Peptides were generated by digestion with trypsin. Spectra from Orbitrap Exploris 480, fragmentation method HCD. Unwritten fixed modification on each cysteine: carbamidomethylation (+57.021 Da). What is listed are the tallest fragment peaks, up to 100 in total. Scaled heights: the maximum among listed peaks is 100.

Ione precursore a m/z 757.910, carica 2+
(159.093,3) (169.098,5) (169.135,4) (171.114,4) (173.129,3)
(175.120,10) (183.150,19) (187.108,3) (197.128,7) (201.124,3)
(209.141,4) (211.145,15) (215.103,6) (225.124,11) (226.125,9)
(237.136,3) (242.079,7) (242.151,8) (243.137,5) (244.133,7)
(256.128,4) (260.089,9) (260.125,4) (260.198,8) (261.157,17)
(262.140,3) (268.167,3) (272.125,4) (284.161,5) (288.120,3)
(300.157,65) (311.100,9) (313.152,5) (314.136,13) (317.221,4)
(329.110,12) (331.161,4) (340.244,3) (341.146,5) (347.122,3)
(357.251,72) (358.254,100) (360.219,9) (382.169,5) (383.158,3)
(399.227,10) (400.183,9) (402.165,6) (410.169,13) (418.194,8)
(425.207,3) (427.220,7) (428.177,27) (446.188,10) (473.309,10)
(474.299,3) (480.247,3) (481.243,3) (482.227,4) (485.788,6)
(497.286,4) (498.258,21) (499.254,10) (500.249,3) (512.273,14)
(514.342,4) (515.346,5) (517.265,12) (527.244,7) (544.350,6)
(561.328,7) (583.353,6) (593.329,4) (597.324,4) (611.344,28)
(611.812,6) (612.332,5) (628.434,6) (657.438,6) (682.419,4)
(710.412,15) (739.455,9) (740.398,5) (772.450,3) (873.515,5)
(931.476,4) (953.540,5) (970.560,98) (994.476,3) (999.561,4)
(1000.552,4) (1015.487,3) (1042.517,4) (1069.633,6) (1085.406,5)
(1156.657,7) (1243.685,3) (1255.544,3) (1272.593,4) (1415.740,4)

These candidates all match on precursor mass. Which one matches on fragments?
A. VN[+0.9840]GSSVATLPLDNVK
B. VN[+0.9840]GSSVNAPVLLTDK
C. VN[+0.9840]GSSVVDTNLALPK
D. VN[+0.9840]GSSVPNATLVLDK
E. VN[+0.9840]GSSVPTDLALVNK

Answer: E
Counting the matched b and y ions gives 10 for A, 10 for B, 10 for C, 12 for D and 17 for E.

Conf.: 0.99
Ions assigned: y9 (970.560), int(DLA) (300.157), int(PTDLAL) (611.344), b5-H2O (428.177), int(PTDLA) (498.258), y2 (261.157), int(PTD) (314.136), b5 (446.188), y4 (473.309), int(N[+0.9840]GS) (260.089), y3 (360.219), a5 (418.194), a3 (244.133), y11 (1156.657), int(PTDL) (427.220), int(N[+0.9840]GS-H2O) (242.079), b6-H2O (527.244), y10 (1069.633), y5 (544.350), y6 (657.438), y9++ (485.788), b2 (215.103), int(SVP) (284.161), b4-H2O (341.146), y8 (873.515), y9-NH3 (953.540), y14 (1415.740), b3 (272.125), b11 (1042.517), int(GSSV) (331.161), y12 (1243.685), y7 (772.450), int(N[+0.9840]GSS) (347.122), a2 (187.108)